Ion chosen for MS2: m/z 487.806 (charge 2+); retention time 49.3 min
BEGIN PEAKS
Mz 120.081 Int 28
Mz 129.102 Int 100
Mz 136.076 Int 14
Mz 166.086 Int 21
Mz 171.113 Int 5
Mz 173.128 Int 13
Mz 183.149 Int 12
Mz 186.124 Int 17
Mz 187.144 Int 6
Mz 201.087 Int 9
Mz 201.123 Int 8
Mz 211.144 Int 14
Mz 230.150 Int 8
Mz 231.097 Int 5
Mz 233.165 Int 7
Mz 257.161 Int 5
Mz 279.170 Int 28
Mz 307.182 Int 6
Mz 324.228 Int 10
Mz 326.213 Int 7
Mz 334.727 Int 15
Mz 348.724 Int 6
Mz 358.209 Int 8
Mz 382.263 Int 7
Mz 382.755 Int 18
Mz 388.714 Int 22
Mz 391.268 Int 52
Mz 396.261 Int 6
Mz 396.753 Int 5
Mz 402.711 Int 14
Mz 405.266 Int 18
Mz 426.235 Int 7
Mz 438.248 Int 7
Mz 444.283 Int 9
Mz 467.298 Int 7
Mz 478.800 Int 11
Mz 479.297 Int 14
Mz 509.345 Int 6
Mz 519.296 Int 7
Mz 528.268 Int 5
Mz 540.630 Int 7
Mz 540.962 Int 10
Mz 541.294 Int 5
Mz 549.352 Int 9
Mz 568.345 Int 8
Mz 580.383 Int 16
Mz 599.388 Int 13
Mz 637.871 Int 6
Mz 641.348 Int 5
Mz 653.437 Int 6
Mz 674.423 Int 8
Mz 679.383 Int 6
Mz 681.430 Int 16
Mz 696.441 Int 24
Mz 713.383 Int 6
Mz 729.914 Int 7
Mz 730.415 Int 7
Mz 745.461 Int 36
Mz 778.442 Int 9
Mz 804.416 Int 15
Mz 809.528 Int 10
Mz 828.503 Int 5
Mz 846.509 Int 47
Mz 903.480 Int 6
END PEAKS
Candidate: KTAGKPILF
Conf.: confident, 99%
Formula: C47H79N11O11; Cleavages seen: 6 of 8; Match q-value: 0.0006; From protein: Ceramide transfer protein (CERT1, Q9Y5P4); Residues: 616-624; Protein's organism: Homo sapiens; Neutral mass: 973.597 Da
Fragment ions:
m/z 120.081: imm(F)
m/z 166.086: y1
m/z 230.150: b2
m/z 257.161: int AGK
m/z 279.170: y2
m/z 324.228: int PIL
m/z 348.724: b7++
m/z 358.209: b4
m/z 396.261: b8-H2O++
m/z 396.753: b8-NH3++
m/z 405.266: b8++
m/z 478.800: precursor-H2O++
m/z 479.297: precursor-NH3++
m/z 674.423: y6
m/z 696.441: b7
m/z 745.461: y7
m/z 809.528: b8
m/z 828.503: y8-H2O
m/z 846.509: y8

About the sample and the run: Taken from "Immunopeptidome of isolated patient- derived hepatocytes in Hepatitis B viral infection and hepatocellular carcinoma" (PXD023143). In terms of species, the sample is from Homo sapiens. Conditions of this sample: extract: HLA-I bound peptides (immunoprecipitation). Protease digestion: not performed. The instrument was Orbitrap Fusion Lumos, and the fragmentation method was HCD.